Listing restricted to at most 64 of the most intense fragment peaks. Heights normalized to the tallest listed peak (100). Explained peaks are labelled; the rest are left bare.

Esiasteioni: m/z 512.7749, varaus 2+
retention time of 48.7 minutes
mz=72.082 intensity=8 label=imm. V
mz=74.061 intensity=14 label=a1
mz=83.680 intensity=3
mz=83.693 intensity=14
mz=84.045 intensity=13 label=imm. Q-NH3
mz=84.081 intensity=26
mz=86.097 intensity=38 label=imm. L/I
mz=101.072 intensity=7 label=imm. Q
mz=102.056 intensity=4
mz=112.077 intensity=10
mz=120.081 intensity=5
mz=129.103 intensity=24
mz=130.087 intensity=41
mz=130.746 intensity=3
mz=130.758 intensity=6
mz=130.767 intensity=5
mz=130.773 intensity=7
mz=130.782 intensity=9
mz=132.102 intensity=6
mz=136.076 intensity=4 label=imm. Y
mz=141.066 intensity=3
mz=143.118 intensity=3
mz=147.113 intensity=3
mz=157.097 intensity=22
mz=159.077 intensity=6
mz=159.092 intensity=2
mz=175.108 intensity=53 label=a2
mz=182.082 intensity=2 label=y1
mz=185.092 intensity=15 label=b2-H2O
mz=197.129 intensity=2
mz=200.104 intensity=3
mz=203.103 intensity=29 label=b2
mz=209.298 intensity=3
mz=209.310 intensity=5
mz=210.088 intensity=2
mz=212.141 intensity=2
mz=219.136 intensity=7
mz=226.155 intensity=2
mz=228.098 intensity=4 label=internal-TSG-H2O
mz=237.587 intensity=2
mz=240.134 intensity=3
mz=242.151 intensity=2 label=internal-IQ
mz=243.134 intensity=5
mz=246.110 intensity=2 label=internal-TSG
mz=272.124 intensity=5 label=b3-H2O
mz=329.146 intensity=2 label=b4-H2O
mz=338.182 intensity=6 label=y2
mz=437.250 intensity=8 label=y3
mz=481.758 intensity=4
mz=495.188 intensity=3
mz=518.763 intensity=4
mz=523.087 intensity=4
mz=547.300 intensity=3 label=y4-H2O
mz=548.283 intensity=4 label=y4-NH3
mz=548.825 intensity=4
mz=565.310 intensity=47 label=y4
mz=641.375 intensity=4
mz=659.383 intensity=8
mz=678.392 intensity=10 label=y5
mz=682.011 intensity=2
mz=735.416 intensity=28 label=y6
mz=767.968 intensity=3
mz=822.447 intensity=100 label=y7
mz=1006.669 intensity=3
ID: TTSGIQVRY
Conf.: 99%
Mods: none
Formula: C44H73N13O15
Error: +0.3 ppm
Intensity explained: 60%
Taxon: Homo sapiens
Observed mass: 1023.535 Da

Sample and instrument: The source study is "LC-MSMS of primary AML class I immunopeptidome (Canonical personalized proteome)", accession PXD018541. Sample from Homo sapiens. About 98 million thawed leukemic blasts were snap-frozen. MHC class I peptides were immunopurified and analysed by label-free LC-MS/MS on a Q Exactive HF, mostly in two technical replicates per sample. These peptides were analyzed without prior protease digestion. Acquisition was done on Q Exactive HF.